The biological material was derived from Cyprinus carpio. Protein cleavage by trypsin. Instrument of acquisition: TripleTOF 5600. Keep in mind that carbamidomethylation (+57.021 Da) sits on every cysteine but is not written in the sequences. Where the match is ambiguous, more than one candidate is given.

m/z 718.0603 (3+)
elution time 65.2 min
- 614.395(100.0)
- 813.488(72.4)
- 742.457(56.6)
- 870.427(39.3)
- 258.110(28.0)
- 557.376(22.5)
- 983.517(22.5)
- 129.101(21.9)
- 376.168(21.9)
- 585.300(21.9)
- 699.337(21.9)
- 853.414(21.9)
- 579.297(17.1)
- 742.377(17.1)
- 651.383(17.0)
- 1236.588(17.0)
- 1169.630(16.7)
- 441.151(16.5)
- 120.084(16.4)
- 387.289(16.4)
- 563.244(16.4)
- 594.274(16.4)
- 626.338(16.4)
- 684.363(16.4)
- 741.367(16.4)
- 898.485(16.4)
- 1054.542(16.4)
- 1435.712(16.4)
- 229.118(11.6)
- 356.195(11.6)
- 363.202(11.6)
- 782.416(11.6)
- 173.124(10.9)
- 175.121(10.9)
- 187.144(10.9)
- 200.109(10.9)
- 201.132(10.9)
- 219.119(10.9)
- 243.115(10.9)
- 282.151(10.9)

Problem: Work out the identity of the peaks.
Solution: {"y1 +R": 175.121, "y5": 557.376, "y6 +G": 614.395, "y7 +Q": 742.457, "y8 +A": 813.488, "b7": 742.377, "b8 +Q": 870.427, "b9 +I": 983.517, "b10 +A": 1054.542, "b11++ +D": 585.300, "b8-NH3": 853.414, "int(VE)": 229.118, "int(ADA)": 258.110, "int(NQI)": 356.195}

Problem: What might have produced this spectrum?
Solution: AAEKVENQIADAVAQGAVIVR (confidence 0.99)

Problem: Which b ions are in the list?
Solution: b7, b8, b9, b10 and b11.

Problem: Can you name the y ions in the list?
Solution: y1, y5, y6, y7 and y8.